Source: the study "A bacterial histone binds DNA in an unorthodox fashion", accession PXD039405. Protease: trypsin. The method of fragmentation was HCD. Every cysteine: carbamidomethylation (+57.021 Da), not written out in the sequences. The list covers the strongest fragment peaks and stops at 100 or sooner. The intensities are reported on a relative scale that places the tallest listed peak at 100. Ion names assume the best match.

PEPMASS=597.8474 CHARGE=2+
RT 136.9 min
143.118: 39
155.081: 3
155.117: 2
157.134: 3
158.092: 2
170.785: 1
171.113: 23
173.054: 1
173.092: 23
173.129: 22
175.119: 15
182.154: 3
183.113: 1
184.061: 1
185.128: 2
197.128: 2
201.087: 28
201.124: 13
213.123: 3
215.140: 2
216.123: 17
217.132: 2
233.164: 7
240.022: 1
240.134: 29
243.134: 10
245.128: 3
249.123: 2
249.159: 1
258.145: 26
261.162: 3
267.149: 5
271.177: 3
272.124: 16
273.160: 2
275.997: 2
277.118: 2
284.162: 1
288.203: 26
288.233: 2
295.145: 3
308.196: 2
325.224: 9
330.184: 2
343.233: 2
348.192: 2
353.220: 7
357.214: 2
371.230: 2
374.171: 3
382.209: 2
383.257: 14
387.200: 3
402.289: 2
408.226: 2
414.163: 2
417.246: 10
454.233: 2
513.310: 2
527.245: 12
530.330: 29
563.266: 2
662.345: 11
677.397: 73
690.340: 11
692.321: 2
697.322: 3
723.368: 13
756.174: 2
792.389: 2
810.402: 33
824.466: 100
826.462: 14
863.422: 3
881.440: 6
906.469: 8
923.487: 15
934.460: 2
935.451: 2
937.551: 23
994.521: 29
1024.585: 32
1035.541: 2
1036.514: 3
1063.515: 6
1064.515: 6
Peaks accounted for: 824.466 is y6 | 677.397 is y5 | 143.118 is a2 | 1024.585 is y8 | 240.134 is b3-H2O | 530.330 is y4 | 288.203 is y2 | 258.145 is b3 | 171.113 is b2 | 937.551 is y7 | 173.129 is internal LS-CO | 175.119 is y1 | 201.124 is internal LS | 417.246 is y3 | 243.134 is internal LE | 353.220 is b4-H2O | 233.164 is internal LF-CO | 267.149 is internal FF-CO | 271.177 is y2-NH3 | 261.162 is internal LF | 295.145 is internal FF | 215.140 is internal LE-CO | 348.192 is internal SLF | 158.092 is y1-NH3 | 330.184 is internal SLF-H2O | 343.233 is a4 | 408.226 is internal LFF | 371.230 is b4 | 183.113 is internal LS-H2O
Peptide candidates:
  GLSLFFLELR - near certain, 99%
Species: Bdellovibrio bacteriovorus